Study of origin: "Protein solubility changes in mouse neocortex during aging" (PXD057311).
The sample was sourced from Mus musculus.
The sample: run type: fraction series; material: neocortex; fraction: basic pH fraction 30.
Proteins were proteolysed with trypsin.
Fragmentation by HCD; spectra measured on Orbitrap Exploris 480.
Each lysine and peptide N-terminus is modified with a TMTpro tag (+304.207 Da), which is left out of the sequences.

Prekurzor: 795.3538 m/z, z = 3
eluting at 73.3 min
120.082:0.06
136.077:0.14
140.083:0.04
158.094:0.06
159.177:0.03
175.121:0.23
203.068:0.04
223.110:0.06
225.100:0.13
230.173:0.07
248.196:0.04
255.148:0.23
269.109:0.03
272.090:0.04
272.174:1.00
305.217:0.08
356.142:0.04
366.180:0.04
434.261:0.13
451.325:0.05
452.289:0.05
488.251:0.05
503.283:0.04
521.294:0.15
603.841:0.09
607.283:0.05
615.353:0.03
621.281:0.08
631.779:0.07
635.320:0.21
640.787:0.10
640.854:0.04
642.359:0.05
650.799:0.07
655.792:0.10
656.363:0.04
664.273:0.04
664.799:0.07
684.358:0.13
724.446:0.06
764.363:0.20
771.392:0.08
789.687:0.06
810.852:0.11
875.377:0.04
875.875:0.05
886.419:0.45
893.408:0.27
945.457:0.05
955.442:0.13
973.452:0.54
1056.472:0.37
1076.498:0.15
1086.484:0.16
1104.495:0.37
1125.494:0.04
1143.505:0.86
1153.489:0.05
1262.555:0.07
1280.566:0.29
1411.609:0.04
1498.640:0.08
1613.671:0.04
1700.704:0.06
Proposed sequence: ESYSDSMHSYEEFSEPR
Chance of being right: 0.99
Calculated monoisotopic mass: 2383.0235 Da
Precursor mass error: +6.7 ppm
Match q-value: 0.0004
Protein: Protein unc-13 homolog A (Unc13a, Q4KUS2)
Residues: 236-252
Species: Mus musculus
Stretches of unproven order: S14-E15
Fragment ions: 175.121 [y1 +R] | 272.174 [y2 +P] | 488.251 [y4 +SE] | 635.320 [y5 +F] | 764.363 [y6 +E] | 893.408 [y7 +E] | 1056.472 [y8 +Y] | 1143.505 [y9 +S] | 1280.566 [y10 +H] | 640.787 [y10 2+] | 1411.609 [y11 +M] | 1498.640 [y12 +S] | 1613.671 [y13 +D] | 1700.704 [y14 +S] | 434.261 [b1 +E] | 521.294 [b2 +S] | 684.358 [b3 +Y] | 771.392 [b4 +S] | 886.419 [b5 +D] | 973.452 [b6 +S] | 1104.495 [b7 +M] | 621.281 [b8 2+ +H] | 664.799 [b9 2+ +S] | 810.852 [b11 2+ +YE] | 875.377 [b12 2+ +E] | 158.094 [y1-NH3] | 255.148 [y2-NH3] | 1125.494 [y9-H2O] | 1262.555 [y10-H2O] | 631.779 [y10-H2O 2+] | 503.283 [b2-H2O] | 955.442 [b6-H2O] | 1086.484 [b7-H2O] | 655.792 [b9-H2O 2+] | 656.363 [a3] | 945.457 [a6] | 1076.498 [a7] | 789.687 [parent-NH3 3+] | 203.068 [int(SD)] | 225.100 [int(HS)] | 269.109 [int(MH)] | 356.142 [int(SMH)] | 120.082 [imm F] | 136.077 [imm Y] | 305.217 [cleaved tag] | 875.875 [b12 2+ M+1]